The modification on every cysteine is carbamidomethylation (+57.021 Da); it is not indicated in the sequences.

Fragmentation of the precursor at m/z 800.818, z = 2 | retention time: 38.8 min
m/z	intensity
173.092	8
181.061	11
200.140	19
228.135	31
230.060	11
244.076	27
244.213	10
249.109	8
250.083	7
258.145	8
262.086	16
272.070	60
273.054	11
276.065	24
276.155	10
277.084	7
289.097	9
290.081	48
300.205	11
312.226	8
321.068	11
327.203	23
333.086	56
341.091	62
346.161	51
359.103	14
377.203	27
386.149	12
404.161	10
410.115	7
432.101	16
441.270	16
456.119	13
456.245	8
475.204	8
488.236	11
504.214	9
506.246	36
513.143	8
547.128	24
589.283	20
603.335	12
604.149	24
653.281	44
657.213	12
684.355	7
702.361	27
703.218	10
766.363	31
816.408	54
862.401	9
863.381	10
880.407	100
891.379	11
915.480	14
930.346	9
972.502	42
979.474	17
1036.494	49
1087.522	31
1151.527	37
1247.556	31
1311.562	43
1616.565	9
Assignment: ECCDGVNLM(ox)ETEK
Estimated probability: 0.99
Formula: C61H101N17O27S3
Theoretical neutral mass: 1599.6215 Da
Share of listed intensity explained: 73%
Bonds covered: 10 of 12
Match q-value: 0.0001
Protein match: Wntless-like transmembrane domain-containing protein (EHI_142960, C4M6D2)
Protein positions: 106-118
Protein's organism: Entamoeba histolytica
Measured neutral mass: 1599.621 Da
Fragment annotation:
173.092	8	unknown
181.061	11	unknown
200.140	19	internal-NL-CO
228.135	31	internal-NL
230.060	11	unknown
244.076	27	unknown
244.213	10	unknown
249.109	8	unknown
250.083	7	unknown
258.145	8	y2-H2O
262.086	16	a2
272.070	60	b2-H2O
273.054	11	unknown
276.065	24	internal-CD
276.155	10	y2
277.084	7	internal-M(ox)E
289.097	9	unknown
290.081	48	b2
300.205	11	unknown
312.226	8	unknown
321.068	11	internal-CC
327.203	23	internal-VNL
333.086	56	internal-CDG
341.091	62	unknown
346.161	51	unknown
359.103	14	unknown
377.203	27	y3
386.149	12	unknown
404.161	10	unknown
410.115	7	unknown
432.101	16	b3-H2O
441.270	16	unknown
456.119	13	unknown
456.245	8	unknown
475.204	8	unknown
488.236	11	y4-H2O
504.214	9	internal-NLM(ox)E
506.246	36	y4
513.143	8	unknown
547.128	24	b4-H2O
589.283	20	y5-CH4SO
603.335	12	unknown
604.149	24	b5-H2O
653.281	44	y5
657.213	12	unknown
684.355	7	unknown
702.361	27	y6-CH4SO
703.218	10	b6-H2O
766.363	31	y6
816.408	54	y7-CH4SO
862.401	9	y7-H2O
863.381	10	y7-NH3
880.407	100	y7
891.379	11	unknown
915.480	14	y8-CH4SO
930.346	9	b8-H2O
972.502	42	y9-CH4SO
979.474	17	y8
1036.494	49	y9
1087.522	31	y10-CH4SO
1151.527	37	y10
1247.556	31	y11-CH4SO
1311.562	43	y11
1616.565	9	unknown

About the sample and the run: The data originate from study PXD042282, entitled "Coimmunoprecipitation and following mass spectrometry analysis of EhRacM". The sample analysed here came from Entamoeba histolytica HM-1:IMSS. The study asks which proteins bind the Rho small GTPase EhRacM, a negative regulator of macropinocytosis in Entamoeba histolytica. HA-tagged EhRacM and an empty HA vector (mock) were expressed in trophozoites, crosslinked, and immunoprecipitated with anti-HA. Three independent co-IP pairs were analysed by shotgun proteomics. The sample: strain: HM-1:IMSS; material: trophozoites; genotype: HA-EhRacM overexpression; treatment: DSP crosslinking; medium: BIS medium; extract: anti-HA co-immunoprecipitation eluate. The protease here was trypsin. The measurements were made on Orbitrap Fusion Lumos.